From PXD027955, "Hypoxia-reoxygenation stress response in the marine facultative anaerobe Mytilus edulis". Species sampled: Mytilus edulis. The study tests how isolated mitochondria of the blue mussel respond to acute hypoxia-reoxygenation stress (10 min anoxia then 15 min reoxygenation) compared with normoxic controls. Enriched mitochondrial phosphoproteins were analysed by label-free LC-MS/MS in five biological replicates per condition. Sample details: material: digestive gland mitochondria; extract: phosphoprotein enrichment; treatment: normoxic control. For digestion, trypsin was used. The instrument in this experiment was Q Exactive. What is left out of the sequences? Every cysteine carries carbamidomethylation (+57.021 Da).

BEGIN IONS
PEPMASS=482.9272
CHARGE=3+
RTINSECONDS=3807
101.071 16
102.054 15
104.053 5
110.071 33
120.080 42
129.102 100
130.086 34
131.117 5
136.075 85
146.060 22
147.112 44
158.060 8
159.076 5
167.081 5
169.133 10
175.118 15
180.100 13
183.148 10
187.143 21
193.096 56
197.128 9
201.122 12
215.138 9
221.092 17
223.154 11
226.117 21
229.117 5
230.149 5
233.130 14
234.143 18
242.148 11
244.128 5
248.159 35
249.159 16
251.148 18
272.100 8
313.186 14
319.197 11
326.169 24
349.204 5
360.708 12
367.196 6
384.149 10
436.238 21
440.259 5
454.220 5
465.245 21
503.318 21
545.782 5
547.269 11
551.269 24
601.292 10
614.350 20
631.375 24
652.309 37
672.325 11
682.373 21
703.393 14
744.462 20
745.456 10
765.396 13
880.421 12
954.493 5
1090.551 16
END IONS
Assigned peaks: 147.112 = y1 +K, 248.159 = y2 +T, 349.204 = y3 +T, 436.238 = y4 +S, 551.269 = y5 +D, 652.309 = y6 +T, 765.396 = y7 +L, 880.421 = y8 +D, 1090.551 = y10 +PL, 545.782 = y10^2, 229.117 = b2 +LD, 682.373 = b6, 129.102 = y1-H2O, 130.086 = y1-NH3, 230.149 = y2-H2O, 201.122 = a2, 326.169 = internal PLD
Sequence: LDKPLDLTDSTTK (firm, 99%)
Chemical formula: C62H107N15O24
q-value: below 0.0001
Measured neutral mass: 1445.760 Da